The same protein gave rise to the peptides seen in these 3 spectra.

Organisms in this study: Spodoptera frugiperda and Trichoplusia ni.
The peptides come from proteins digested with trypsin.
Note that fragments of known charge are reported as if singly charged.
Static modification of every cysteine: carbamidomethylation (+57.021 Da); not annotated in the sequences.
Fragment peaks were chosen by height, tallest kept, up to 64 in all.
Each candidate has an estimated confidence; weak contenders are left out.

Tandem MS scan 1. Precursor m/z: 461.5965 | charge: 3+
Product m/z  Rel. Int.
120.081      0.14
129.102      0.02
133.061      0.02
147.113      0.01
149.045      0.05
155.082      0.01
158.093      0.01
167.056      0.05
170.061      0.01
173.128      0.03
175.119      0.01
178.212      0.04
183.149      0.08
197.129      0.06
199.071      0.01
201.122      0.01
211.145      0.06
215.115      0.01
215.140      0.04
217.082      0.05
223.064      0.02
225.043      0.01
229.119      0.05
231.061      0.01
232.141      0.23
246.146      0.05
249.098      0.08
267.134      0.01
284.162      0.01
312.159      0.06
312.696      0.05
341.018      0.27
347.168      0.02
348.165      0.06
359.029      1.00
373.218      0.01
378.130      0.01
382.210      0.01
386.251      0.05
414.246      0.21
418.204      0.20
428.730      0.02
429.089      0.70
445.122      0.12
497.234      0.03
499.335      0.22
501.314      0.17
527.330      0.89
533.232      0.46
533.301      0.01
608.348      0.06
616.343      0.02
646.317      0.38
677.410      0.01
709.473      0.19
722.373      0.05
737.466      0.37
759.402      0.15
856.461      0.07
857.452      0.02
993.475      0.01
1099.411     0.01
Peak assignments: 175.119 [y1] | 232.141 [y2] | 347.168 [y3] | 418.204 [y4] | 533.232 [y5] | 646.317 [y6] | 759.402 [y7] | 856.461 [y8] | 428.730 [y8++] | 414.246 [b4] | 527.330 [b5] | 312.696 [b6++] | 737.466 [b7] | 158.093 [y1-NH3] | 215.115 [y2-NH3] | 120.081 [b2-NH3++] | 386.251 [a4] | 499.335 [a5] | 709.473 [a7] | 183.149 [int(LP-CO)] | 201.122 [int(ID-CO)] | 211.145 [int(LP)] | 229.119 [int(ID)]
Putative IDs:
* RVSALPLIDADGR - very strong, 99%

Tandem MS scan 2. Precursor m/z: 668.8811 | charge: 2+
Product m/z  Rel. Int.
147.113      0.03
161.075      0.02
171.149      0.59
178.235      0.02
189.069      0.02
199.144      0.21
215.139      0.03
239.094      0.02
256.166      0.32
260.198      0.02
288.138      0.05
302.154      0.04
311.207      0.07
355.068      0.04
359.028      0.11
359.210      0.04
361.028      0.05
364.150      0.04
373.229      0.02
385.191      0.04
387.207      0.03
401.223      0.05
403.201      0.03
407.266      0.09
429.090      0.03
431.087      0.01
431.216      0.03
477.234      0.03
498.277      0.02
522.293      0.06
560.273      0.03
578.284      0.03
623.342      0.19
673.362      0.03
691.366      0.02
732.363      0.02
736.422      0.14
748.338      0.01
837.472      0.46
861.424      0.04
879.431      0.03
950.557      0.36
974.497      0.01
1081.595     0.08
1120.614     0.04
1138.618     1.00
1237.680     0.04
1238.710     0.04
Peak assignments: 147.113 [y1] | 260.198 [y2] | 407.266 [y3] | 522.293 [y4] | 623.342 [y5] | 736.422 [y6] | 837.472 [y7] | 950.557 [y8] | 1081.595 [y9] | 1138.618 [y10] | 1237.680 [y11] | 199.144 [b2] | 256.166 [b3] | 387.207 [b4] | 1120.614 [y10-H2O] | 171.149 [a2] | 359.210 [a4] | 161.075 [int(GM-CO)] | 189.069 [int(GM)] | 215.139 [int(LT)] | 288.138 [int(VGM)] | 302.154 [int(GML)] | 364.150 [int(TDF)] | 401.223 [int(VGML)] | 403.201 [int(GMLT)] | 431.216 [int(TITD)] | 477.234 [int(ITDF)]
Putative IDs:
* VVGMLTITDFIK - very strong, 99%

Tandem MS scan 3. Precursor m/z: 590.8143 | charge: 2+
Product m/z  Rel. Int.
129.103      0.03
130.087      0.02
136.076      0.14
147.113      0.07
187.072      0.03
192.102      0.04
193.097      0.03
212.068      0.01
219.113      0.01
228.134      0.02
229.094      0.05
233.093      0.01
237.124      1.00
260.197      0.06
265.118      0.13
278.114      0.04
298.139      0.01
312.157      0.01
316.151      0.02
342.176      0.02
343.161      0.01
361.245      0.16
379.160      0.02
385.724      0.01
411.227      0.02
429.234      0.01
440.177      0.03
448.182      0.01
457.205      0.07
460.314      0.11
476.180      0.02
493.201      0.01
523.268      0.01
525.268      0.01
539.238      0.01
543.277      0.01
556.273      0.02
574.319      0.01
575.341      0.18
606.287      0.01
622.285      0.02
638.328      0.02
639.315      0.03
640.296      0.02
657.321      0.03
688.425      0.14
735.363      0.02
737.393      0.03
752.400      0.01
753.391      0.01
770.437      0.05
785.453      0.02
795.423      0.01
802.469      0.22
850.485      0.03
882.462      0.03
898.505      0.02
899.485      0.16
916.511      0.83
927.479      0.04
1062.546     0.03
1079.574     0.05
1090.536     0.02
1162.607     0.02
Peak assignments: 147.113 [y1] | 260.197 [y2] | 361.245 [y3] | 460.314 [y4] | 575.341 [y5] | 688.425 [y6] | 802.469 [y7] | 916.511 [y8] | 1079.574 [y9] | 265.118 [b2] | 379.160 [b3] | 493.201 [b4] | 606.287 [b5] | 129.103 [y1-H2O] | 130.087 [y1-NH3] | 898.505 [y8-H2O] | 899.485 [y8-NH3] | 1062.546 [y9-NH3] | 476.180 [b4-NH3] | 237.124 [a2] | 228.134 [int(NL)] | 229.094 [int(NN)] | 278.114 [int(YN)] | 298.139 [int(DVT-H2O)] | 316.151 [int(DVT)] | 342.176 [int(NNL)] | 343.161 [int(NLD)] | 429.234 [int(LDVT)] | 457.205 [int(NNLD)] | 136.076 [imm. Y]
Putative IDs:
* TYNNLDVTLK - very strong, 99%

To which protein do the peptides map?
Uncharacterized protein LOC113496173 isoform X1 (LOC113496173, A0A7E5VRZ5, Trichoplusia ni).

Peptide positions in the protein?
VVGMLTITDFIK (661-672), RVSALPLIDADGR (802-814), TYNNLDVTLK (832-841).

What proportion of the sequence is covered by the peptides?
Coverage 4% (35/966 residues).